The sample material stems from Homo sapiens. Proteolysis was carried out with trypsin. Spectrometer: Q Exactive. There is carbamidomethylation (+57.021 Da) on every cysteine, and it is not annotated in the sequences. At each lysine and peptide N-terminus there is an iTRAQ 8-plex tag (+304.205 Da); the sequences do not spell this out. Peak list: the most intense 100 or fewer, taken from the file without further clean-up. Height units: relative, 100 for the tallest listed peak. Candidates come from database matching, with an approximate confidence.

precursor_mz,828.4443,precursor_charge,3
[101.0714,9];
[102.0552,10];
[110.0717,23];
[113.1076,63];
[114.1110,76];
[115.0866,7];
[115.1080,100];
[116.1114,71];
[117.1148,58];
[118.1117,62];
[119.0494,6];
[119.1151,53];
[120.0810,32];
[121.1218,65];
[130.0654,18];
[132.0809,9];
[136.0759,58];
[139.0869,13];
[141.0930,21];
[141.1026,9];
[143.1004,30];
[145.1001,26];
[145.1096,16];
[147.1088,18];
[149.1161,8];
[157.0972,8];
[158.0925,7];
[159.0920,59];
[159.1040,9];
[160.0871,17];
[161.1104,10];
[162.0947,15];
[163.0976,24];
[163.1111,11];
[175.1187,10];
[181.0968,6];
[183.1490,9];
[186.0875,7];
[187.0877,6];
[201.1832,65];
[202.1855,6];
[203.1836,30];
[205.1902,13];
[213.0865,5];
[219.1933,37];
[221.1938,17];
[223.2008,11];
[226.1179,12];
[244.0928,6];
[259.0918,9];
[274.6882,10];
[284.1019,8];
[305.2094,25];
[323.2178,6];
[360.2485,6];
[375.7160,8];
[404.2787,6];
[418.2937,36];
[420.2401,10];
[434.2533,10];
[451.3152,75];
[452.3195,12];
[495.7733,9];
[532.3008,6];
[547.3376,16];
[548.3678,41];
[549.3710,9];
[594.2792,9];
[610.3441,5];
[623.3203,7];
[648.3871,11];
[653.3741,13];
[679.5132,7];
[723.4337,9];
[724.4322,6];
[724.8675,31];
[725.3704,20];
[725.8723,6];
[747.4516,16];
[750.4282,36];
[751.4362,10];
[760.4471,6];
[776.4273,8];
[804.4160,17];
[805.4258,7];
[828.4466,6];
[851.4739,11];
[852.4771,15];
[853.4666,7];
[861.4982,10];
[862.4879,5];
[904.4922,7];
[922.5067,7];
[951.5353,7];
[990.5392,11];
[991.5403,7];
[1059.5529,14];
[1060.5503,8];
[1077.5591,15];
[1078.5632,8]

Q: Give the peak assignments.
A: [(451.3152, "y1"), (653.3741, "y3"), (750.4282, "y4"), (375.7160, "y4 2+"), (851.4739, "y5"), (922.5067, "y6"), (418.2937, "b1"), (547.3376, "b2"), (648.3871, "b3"), (747.4516, "b4"), (861.4982, "b5"), (990.5392, "b6"), (1077.5591, "b7"), (904.4922, "y6-H2O"), (1059.5529, "b7-H2O"), (828.4466, "precursor 3+"), (102.0552, "imm. E"), (159.0920, "imm. W"), (305.2094, "cleaved tag"), (113.1076, "reporter ion"), (114.1110, "reporter ion"), (115.1080, "reporter ion"), (116.1114, "reporter ion"), (117.1148, "reporter ion"), (118.1117, "reporter ion"), (119.1151, "reporter ion"), (121.1218, "reporter ion"), (452.3195, "y1 13C"), (751.4362, "y4 13C"), (991.5403, "b6 13C"), (1060.5503, "b7-H2O 13C"), (1078.5632, "b7 13C")]

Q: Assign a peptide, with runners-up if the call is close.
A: IETVNESWNALATPSDK, 99%

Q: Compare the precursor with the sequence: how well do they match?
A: A theoretical m/z of 828.4461 puts the error at -2.2 ppm.

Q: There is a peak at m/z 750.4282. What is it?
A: For m/z 750.4282, the assignment is y4: the last 4 residues (PSDK), charge 1+.

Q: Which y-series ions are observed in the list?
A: y1, y3, y4, y5 and y6.